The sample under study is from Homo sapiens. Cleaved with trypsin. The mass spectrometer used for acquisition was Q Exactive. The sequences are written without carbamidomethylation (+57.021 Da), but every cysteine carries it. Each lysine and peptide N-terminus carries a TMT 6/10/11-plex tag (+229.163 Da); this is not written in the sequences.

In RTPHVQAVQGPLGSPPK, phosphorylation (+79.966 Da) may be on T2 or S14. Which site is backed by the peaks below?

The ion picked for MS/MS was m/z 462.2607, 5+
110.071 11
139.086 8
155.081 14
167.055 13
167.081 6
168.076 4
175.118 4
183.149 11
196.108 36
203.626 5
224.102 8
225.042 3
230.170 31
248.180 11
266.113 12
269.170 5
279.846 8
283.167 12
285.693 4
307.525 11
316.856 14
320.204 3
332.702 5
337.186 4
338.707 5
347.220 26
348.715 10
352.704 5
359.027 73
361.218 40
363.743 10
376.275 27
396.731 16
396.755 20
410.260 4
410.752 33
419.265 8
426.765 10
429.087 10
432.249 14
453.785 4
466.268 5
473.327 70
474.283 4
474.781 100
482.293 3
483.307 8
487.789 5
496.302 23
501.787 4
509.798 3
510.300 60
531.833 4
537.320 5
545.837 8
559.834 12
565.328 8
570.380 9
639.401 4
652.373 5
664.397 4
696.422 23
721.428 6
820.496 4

S14 fits b4 2+ at 361.218, b6 2+ at 474.781 and b7 2+ at 510.300; the alternative, T2, fails to. So it is S14: RTPHVQAVQGPLGS(ph)PPK.

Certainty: 99%
Explained peaks: 110.071 -> imm H; 155.081 -> GP internal; 230.170 -> intact tag; 285.693 -> y3 2+; 316.856 -> b6 3+; 320.204 -> y4-H3PO4 2+; 348.715 -> y5-H3PO4 2+; 352.704 -> b4-NH3 2+; 361.218 -> b4 2+; 376.275 -> y1; 410.752 -> b5 2+; 453.785 -> y7-H3PO4 2+; 466.268 -> b6-NH3 2+; 473.327 -> y2; 474.781 -> b6 2+; 482.293 -> y8-H3PO4 2+; 501.787 -> b7-NH3 2+; 510.300 -> b7 2+; 559.834 -> b8 2+; 570.380 -> y3; 639.401 -> y4-H3PO4; 652.373 -> b10 2+; 696.422 -> y5-H3PO4; 721.428 -> b4; 820.496 -> b5